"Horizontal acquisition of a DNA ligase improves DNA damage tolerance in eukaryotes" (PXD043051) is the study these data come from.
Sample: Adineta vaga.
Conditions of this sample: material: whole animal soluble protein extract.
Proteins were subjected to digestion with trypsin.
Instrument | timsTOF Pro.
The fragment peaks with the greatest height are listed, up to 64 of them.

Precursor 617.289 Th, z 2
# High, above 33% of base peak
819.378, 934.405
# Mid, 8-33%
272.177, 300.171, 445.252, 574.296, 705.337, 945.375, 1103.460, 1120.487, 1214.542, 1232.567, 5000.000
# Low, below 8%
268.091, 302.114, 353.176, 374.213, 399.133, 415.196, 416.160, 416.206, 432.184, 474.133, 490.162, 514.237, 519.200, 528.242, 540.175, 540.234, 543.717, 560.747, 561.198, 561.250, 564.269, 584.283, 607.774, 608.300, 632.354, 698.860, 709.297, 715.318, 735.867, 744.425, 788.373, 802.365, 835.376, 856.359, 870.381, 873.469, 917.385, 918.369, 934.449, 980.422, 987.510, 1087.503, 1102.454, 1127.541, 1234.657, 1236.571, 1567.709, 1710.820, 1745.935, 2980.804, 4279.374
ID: IWDNMEAAQR
Confidence: 99%
Calculated mass: 1232.5608 Da; Explained intensity: 64%; Cleavages seen: 7 of 9; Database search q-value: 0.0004; Measured neutral mass: 1232.563 Da; Residues whose order the peaks leave open: A8-R10
Peak annotations: 374.213: y3 | 445.252: y4 | 574.296: y5 | 705.337: y6 | 353.176: y6 2+ | 819.378: y7 | 934.405: y8 | 1120.487: y9 | 560.747: y9 2+ | 300.171: b2 | 415.196: b3 | 917.385: y8-NH3 | 1103.460: y9-NH3 | 272.177: a2 | 302.114: int(WD) | 416.160: int(WDN) | 490.162: int(DNME)